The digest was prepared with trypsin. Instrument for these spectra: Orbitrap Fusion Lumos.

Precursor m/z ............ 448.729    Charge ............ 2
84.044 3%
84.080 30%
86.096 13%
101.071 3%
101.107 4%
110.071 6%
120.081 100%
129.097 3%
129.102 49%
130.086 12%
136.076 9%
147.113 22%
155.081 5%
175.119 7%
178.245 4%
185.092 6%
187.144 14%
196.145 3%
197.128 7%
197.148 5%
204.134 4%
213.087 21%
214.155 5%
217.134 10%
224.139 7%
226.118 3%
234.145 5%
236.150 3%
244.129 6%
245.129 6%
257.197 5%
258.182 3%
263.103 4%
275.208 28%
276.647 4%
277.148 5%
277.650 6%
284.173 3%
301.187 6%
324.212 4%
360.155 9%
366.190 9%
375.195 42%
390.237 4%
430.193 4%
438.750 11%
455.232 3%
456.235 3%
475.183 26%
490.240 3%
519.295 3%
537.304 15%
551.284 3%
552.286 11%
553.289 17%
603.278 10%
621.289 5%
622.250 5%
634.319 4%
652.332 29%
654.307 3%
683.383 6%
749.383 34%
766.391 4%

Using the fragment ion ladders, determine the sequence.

Precursor (2+) at m/z 448.729: neutral mass 895.443 Da.

y-ion series, C-terminus onward, starting at 19.018 (water plus a proton):
y1 147.113: +128.095 = K
y2 275.208: +128.095 = K
y3 390.237: +115.029 = D
y4 537.304: +147.067 = F
y5 652.332: +115.028 = D
y6 749.383: +97.051 = P
Remaining mass between the last y ion and MH+: 147.07 = F

b series | from N-terminus | start H+ (1.007):
b2 245.129: +244.122 = maybe F + P, or L/I + M; order not shown
b3 360.155: +115.026 = D
b5 622.250: +262.095 = maybe D + F, or M + M; order not shown
Whole peptide (MH+, less water) minus the last b ion: 256.19 = maybe K + K

FPDFDKK, calculated mass 895.444 Da, is the peptide that was matched.

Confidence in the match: 0.99
Peaks accounted for: immonium K-NH3 84.080; immonium K 101.107; immonium F 120.081; y_1-H2O 129.102; y_1-NH3 130.086; y_1 147.113; internal PD-CO 185.092; internal PD 213.087; a_2 217.134; internal DK 244.129; b_2 245.129; y_2-H2O 257.197; y_2-NH3 258.182; internal DF 263.103; y_2 275.208; b_3 360.155; y_6-H2O++ 366.190; y_6++ 375.195; y_3 390.237; internal PDFD 475.183; y_4-H2O 519.295; y_4 537.304; internal PDFDK 603.278; b_5 622.250; y_5-H2O 634.319; y_5 652.332; y_6 749.383